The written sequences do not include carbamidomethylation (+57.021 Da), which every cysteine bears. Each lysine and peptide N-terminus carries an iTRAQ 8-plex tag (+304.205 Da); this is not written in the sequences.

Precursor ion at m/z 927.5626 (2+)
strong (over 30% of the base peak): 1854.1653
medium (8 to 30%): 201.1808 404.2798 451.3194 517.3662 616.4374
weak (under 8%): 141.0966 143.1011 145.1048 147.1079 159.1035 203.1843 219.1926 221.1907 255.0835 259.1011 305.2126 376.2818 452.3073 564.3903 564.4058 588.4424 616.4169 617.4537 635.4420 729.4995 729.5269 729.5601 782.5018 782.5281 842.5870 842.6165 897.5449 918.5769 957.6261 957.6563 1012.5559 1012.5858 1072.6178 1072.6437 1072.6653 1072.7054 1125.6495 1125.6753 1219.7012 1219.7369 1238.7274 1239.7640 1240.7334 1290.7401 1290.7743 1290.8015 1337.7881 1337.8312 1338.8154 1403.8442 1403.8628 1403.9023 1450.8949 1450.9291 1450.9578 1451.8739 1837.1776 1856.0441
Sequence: VLVLLDDFAIK, probability 0.99
Modified residues: only the fixed ones | Chemical formula: C74[13C]14H148N18[15N]2O22 | Monoisotopic mass: 1853.1487 Da | Precursor mass error: -20.5 ppm | Explained intensity: 69% | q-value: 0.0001 | From protein: Dolichyl-diphosphooligosaccharide--protein glycosyltransferase 48 kDa subunit (Ahy_B03g068147, A0A445A8R7) | Residues: 30-40 | Species: Arachis hypogaea | Residues the ladder does not order: none
Marked peaks: 1854.1653 (precursor+); 404.2798 (b1+); 451.3194 (y1+); 517.3662 (b2+); 616.4374 (b3+); 729.5269 (b4+); 305.2126 (tag ion); 782.5018 (y4+); 1072.6653 (b7+); 376.2818 (a1+); 564.4058 (y2+); 1450.8949 (y10+); 1290.7743 (b9+); 957.6261 (b6+); 897.5449 (y5+); 1125.6495 (y7+); 842.5870 (b5+); 1238.7274 (y8+); 1337.7881 (y9+); 588.4424 (a3+); 635.4420 (y3+); 1012.5559 (y6+); 1403.8442 (b10+); 918.5769 (precursor-H2O++); 1219.7369 (b8+)

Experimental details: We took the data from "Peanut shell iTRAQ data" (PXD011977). The biological material was derived from Arachis hypogaea. Proteomic identification and quantitation of peanut shells under different treatment conditions. Samples were iTRAQ-labelled, pooled into two multiplexed sets, and each set was separated into high-pH reversed-phase fractions analysed by LC-MS/MS. Conditions of this sample: run type: fraction series; material: shell; extract: high-pH reversed-phase peptide fraction; itraq channels: mixed treatment conditions. The digesting enzyme was trypsin. Acquisition instrument: TripleTOF 5600.